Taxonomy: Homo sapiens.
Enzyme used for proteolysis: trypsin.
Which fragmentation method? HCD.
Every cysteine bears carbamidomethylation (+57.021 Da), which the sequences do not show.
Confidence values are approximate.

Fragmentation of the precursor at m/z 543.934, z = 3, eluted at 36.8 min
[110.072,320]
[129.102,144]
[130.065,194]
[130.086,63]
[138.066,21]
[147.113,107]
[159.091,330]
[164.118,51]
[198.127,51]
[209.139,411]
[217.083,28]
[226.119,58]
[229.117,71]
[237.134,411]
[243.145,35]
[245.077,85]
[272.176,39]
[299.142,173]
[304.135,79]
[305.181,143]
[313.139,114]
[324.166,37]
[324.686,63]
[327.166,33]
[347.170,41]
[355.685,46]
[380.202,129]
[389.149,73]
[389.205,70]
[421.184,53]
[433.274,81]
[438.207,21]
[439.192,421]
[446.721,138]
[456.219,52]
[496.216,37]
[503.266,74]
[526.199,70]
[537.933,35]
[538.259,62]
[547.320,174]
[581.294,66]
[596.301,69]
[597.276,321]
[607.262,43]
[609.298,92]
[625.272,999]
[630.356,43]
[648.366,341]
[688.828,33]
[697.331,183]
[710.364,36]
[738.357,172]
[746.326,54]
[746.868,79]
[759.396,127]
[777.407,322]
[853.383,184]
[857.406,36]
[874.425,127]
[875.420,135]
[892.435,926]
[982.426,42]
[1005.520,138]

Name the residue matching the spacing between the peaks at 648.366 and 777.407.
A gap of 129.041 fits glutamate (E), residue mass 129.043.

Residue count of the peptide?
Residue count: 14.

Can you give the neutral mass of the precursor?
Computed: 1628.780 Da. Method: (m/z − 1.00728) × 3.

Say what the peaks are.
625.272 -> b5, 892.435 -> y8, 439.192 -> b4, 209.139 -> a2, 237.134 -> b2, 648.366 -> y6, 159.091 -> immonium W, 777.407 -> y7, 597.276 -> a5, 110.072 -> immonium H, 853.383 -> b7, 697.331 -> y12^2, 547.320 -> y5, 738.357 -> b6, 129.102 -> y1-18, 305.181 -> y3, 1005.520 -> y9, 446.721 -> y8^2, 875.420 -> y8-18 13C, 380.202 -> y7-18^2, 759.396 -> y7-18, 874.425 -> y8-18, 313.139 -> b5^2, 147.113 -> y1, 245.077 -> int DE, 433.274 -> y4, 304.135 -> b5-18^2, 746.868 -> y13^2, 503.266 -> y9^2, 229.117 -> int LD, 389.205 -> y7^2, 596.301 -> y10^2, 130.086 -> y1-17, 324.686 -> y6^2, 538.259 -> p-17^3, 421.184 -> b4-18, 607.262 -> b5-18, 630.356 -> y6-18, 982.426 -> b8, 324.166 -> b3, 710.364 -> a6, 537.933 -> p-18^3, 243.145 -> int NK, 217.083 -> int DE-28, 438.207 -> y8-17^2

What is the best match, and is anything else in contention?
HVSDWLDETNKGTK
Reliability: 0.99

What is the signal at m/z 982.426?
Ion b8 is the peak at m/z 982.426: the first 8 residues (HVSDWLDE), charge 1+.

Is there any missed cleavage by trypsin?
n = 1; after K11.